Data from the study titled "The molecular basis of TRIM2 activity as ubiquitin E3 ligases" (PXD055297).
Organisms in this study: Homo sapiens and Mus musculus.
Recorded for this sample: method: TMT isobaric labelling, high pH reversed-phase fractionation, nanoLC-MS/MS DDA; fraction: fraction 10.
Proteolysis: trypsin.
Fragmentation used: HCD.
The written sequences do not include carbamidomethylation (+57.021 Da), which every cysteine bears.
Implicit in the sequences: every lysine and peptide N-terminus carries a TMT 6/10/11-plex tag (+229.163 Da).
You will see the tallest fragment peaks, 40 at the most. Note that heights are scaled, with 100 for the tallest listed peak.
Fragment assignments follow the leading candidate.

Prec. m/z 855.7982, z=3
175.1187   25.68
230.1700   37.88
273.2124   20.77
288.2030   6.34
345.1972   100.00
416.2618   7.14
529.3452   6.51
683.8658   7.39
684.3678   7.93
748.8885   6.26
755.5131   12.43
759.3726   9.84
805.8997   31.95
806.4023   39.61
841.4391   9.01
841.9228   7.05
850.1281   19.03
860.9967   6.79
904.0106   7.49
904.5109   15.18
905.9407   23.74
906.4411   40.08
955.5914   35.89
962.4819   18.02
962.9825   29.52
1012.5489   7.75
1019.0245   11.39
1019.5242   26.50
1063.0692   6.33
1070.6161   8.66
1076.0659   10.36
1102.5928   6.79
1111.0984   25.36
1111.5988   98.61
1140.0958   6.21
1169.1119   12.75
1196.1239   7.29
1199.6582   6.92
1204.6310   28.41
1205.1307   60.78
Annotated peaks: 175.1187 = y1, 230.1700 = whole tag, 288.2030 = y2, 345.1972 = b1, 416.2618 = y3, 529.3452 = y4, 683.8658 = b8 2+, 684.3678 = b8 2+ 13C, 755.5131 = y6, 759.3726 = b5, 805.8997 = b10 2+, 806.4023 = b10 2+ 13C, 850.1281 = precursor-NH3 3+, 904.0106 = y13 2+, 904.5109 = y13 2+ 13C, 905.9407 = b12 2+, 906.4411 = b12 2+ 13C, 955.5914 = y8, 962.4819 = b13 2+, 962.9825 = b13 2+ 13C, 1019.0245 = b14 2+, 1019.5242 = b14 2+ 13C, 1070.6161 = y9, 1102.5928 = y17-NH3 2+, 1111.0984 = y17 2+, 1199.6582 = y10
Potential peptides: {"DPTSESYKEDAELLLQIR": "confident, 99%"}
Modifications: only the fixed ones
Elemental formula: C107[13C]8H187N25[15N]2O38
Backbone bonds with an ion: 11 of 17
Protein match: SUMO-activating enzyme subunit 1 (Sae1, Q9R1T2)